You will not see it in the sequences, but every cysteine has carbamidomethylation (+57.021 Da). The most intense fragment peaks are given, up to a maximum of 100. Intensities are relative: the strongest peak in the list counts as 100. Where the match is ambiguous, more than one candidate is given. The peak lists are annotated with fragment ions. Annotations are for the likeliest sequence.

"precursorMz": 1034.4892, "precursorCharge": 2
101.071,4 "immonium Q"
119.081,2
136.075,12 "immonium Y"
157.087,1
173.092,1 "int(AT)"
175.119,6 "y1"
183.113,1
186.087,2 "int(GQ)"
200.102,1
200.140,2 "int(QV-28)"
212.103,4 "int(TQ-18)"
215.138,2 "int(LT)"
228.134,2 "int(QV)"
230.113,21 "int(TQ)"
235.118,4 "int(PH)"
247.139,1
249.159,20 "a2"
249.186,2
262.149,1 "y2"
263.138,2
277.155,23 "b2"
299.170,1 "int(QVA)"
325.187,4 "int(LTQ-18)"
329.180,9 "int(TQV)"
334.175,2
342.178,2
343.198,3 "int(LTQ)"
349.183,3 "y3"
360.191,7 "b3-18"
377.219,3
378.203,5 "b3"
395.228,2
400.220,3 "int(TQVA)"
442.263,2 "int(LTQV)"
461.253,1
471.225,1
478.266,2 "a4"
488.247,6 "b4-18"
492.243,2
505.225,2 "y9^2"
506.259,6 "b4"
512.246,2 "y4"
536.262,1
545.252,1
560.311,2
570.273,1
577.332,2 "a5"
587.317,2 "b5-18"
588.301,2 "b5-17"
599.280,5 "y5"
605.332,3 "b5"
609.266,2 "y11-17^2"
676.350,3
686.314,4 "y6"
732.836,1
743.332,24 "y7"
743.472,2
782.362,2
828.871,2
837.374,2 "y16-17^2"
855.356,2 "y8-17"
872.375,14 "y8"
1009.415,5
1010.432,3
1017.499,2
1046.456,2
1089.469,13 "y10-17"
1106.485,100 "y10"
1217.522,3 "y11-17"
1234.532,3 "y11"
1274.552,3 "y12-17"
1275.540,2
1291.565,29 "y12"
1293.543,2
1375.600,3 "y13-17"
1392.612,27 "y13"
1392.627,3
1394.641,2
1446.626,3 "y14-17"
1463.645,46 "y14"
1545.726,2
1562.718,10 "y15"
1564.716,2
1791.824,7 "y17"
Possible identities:
* YLTQVATGQPHEGSSYSSR, probability 0.99
Mods: none
Formula: C88H134N26O32
Theoretical neutral mass: 2066.9657 Da
Mass error: -0.9 ppm
Share of listed intensity explained: 88%

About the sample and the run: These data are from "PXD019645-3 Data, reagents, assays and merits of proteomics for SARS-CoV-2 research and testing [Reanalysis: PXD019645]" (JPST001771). Recorded for this sample: material: cells. Protease: trypsin. Acquired on Orbitrap Fusion Lumos.